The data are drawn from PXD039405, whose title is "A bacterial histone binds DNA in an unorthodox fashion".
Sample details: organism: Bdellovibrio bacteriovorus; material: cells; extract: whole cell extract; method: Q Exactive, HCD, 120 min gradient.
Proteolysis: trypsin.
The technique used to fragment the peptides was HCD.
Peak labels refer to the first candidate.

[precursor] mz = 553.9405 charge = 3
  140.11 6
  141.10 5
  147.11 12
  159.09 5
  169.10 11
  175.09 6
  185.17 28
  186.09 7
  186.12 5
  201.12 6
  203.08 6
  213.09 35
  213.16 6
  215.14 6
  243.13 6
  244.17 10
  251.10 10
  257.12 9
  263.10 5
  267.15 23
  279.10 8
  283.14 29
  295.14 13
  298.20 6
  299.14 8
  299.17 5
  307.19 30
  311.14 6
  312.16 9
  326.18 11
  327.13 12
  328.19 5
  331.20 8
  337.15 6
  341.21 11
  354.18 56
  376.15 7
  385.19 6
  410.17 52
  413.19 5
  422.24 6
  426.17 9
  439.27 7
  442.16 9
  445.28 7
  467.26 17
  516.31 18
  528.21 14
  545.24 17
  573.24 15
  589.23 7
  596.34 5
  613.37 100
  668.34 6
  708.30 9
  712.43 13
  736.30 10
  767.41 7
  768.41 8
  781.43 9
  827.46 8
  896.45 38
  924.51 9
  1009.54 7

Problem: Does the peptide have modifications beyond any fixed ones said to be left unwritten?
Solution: No, nothing to report.

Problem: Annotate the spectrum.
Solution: y1 at 147.11, y4 at 445.28, y5 at 516.31, y6 at 613.37, y6²⁺ at 307.19, y7 at 712.43, y8 at 827.46, y9 at 924.51, b2 at 295.14, b3 at 410.17, b4 at 573.24, b5 at 736.30, y6-NH3 at 596.34, a2 at 267.15, a4 at 545.24, a5 at 708.30, ANA internal at 257.12, PAN internal at 283.14, NAI internal at 299.17, PDV internal at 312.16, PANA internal at 354.18, YPD internal at 376.15, FDY internal at 426.17, DYY internal at 442.16, PANAI internal at 467.26, FDYY internal at 589.23

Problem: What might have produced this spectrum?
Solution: FFDYYPDVPANAIK
Chance of being right: 0.99
Alternatives: nothing close